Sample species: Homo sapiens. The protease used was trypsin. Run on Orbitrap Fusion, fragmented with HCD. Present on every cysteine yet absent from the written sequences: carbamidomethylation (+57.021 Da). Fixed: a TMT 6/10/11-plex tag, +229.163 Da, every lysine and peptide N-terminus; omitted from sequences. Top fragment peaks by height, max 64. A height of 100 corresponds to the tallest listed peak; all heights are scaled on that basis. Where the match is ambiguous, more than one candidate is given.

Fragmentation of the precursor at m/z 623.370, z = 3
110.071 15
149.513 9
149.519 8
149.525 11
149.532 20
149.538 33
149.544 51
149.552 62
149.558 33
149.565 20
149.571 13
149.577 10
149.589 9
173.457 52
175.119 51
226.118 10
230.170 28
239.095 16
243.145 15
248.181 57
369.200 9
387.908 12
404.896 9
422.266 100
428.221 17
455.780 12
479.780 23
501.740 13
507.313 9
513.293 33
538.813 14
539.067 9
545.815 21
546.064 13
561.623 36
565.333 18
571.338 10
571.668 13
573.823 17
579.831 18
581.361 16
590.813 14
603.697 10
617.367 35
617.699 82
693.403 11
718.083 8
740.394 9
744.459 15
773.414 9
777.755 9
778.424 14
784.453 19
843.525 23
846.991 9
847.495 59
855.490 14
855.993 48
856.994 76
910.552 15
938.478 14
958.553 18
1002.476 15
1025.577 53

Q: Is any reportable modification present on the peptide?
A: No reportable modification.

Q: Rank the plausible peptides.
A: AHKDDVPKDR
Match probability: 0.99
Next best: nothing close

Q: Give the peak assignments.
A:
422.27 → y(5)²⁺
617.70 → prec-NH3³⁺
847.50 → b(9)²⁺
1025.58 → b(5)
175.12 → y(1)
617.37 → prec-H2O³⁺
513.29 → b(5)²⁺
230.17 → cleaved tag
843.53 → y(5)
479.78 → y(6)²⁺
784.45 → y(9)²⁺
958.55 → y(6)
910.55 → b(4)
110.07 → imm(H)
744.46 → y(4)
455.78 → b(4)²⁺